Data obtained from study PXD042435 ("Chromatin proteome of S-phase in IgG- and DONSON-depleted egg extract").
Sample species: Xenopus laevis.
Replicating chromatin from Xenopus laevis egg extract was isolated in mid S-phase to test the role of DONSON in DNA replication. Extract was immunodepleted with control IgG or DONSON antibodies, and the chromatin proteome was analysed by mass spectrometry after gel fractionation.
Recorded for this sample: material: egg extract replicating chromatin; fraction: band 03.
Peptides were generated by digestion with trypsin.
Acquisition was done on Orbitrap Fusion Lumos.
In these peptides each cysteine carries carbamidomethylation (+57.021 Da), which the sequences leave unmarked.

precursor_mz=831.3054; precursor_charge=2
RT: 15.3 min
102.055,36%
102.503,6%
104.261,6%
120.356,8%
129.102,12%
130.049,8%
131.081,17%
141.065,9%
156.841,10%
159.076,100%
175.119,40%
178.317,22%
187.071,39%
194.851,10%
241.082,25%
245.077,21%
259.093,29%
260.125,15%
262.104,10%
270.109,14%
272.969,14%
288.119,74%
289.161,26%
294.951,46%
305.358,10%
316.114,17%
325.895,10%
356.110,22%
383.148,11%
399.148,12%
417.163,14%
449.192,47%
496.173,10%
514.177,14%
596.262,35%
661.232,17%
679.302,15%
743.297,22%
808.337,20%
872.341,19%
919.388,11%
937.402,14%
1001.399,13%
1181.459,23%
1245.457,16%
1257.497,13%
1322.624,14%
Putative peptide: TGEEDEEEM(+15.99)FCNR (99%)
Modified residues: oxidation on M9 | Elemental formula: C64H96N18O30S2 | Calculated monoisotopic mass: 1660.5981 Da | Intensity explained: 72% | Neutral mass: 1660.596 Da | Order taken from the database: T1-G2, D5-E6
Marked peaks: 175.12: y1, 289.16: y2, 449.19: y3, 596.26: y4, 743.30: y5, 872.34: y6, 1245.46: y9, 159.08: b2, 288.12: b3, 417.16: b4, 661.23: b6, 679.30: y5-CH4SO, 808.34: y6-CH4SO, 1181.46: y9-CH4SO, 141.07: b2-H2O, 270.11: b3-H2O, 399.15: b4-H2O, 514.18: b5-H2O, 131.08: a2, 260.13: a3, 187.07: GE internal, 241.08: EE-H2O internal, 245.08: ED internal, 259.09: EE internal, 316.11: GEE internal, 102.06: imm E